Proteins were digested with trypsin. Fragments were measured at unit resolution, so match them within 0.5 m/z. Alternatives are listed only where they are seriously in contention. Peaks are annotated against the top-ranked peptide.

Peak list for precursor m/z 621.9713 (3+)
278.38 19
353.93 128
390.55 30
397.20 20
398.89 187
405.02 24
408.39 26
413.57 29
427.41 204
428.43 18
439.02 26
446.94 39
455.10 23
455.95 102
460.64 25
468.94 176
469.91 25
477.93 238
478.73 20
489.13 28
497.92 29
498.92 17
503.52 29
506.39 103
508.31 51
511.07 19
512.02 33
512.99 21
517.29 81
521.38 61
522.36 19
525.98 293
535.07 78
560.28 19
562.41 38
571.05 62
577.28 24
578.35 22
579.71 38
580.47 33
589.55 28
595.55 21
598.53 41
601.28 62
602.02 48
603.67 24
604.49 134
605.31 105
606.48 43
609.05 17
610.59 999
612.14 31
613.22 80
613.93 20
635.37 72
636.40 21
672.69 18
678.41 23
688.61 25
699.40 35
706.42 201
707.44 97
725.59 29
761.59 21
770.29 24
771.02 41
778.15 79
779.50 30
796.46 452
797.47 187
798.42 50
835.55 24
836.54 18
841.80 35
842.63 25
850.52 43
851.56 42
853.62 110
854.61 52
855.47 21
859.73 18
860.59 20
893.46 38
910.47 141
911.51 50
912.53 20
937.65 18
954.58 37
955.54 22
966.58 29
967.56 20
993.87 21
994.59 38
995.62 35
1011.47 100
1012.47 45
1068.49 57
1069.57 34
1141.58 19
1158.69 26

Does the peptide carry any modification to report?
No, none to report.

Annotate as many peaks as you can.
[(397.20, "y3 +SYK"), (699.40, "y6 +STN"), (796.46, "y7 +P"), (398.89, "y7^2+"), (910.47, "y8 +N"), (455.95, "y8^2+"), (1011.47, "y9 +T"), (506.39, "y9^2+"), (521.38, "b5"), (635.37, "b6 +N"), (706.42, "b7 +A"), (353.93, "b7^2+"), (853.62, "b8 +F"), (427.41, "b8^2+"), (954.58, "b9 +T"), (477.93, "b9^2+"), (1068.49, "b10 +N"), (468.94, "b9-18^2+"), (525.98, "b10-18^2+"), (522.36, "b5 isotope"), (636.40, "b6 isotope"), (707.44, "b7 isotope"), (797.47, "y7 isotope"), (854.61, "b8 isotope"), (911.51, "y8 isotope"), (955.54, "b9 isotope"), (1012.47, "y9 isotope"), (1069.57, "b10 isotope")]

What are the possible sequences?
{"HAQALNAFTNPSTNSYK": "confident"}

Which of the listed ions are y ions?
y3, y6, y7, y8 and y9.

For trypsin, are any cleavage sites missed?
The peptide contains none.

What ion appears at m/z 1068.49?
m/z 1068.49, ion b10, the first 10 residues (HAQALNAFTN), charge 1+.